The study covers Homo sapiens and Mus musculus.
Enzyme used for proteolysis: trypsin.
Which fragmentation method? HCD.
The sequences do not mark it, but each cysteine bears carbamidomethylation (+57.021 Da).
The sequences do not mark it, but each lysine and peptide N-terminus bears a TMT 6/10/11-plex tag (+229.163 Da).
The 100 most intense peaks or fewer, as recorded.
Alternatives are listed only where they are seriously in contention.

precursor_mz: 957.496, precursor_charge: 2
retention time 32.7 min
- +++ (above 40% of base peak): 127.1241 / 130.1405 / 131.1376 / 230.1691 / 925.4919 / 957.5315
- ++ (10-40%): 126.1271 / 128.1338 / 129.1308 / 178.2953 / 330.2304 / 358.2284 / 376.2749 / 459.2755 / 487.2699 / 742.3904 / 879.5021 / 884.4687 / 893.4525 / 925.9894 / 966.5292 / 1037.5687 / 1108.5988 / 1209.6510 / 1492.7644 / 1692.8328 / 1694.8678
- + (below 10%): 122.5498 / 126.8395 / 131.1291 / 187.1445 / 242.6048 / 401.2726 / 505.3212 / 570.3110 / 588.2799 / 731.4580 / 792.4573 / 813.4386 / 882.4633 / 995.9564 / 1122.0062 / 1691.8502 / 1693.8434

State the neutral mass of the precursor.
Subtract 1.00728 from the m/z and multiply the result by 2: 1912.977 Da.

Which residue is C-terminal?
Lysine, symbol K.

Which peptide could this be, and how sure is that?
QEM(ox)ATAASSSSLEK (confident)

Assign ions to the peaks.
126.1271 [reporter ion]; 127.1241 [reporter ion]; 128.1338 [reporter ion]; 129.1308 [reporter ion]; 130.1405 [reporter ion]; 131.1376 [reporter ion]; 230.1691 [whole tag]; 330.2304 [a1]; 358.2284 [b1]; 376.2749 [y1]; 459.2755 [a2]; 487.2699 [b2]; 505.3212 [y2]; 570.3110 [b3-CH4SO]; 742.3904 [b5-CH4SO]; 792.4573 [y5]; 879.5021 [y6]; 884.4687 [b7-CH4SO]; 925.4919 [p-CH4SO++]; 925.9894 [p-CH4SO++ iso1]; 966.5292 [y7]; 1037.5687 [y8]; 1108.5988 [y9]; 1209.6510 [y10]; 1492.7644 [y13-CH4SO]

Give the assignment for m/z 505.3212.
m/z 505.3212 represents y2, namely the last 2 residues (EK), charge 1+.

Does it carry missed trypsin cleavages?
No site was missed.

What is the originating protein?
Actin, cytoplasmic 2 (ACTG1, P63261, Homo sapiens), residues 225 to 238 (other genes whose proteins hold it: 4).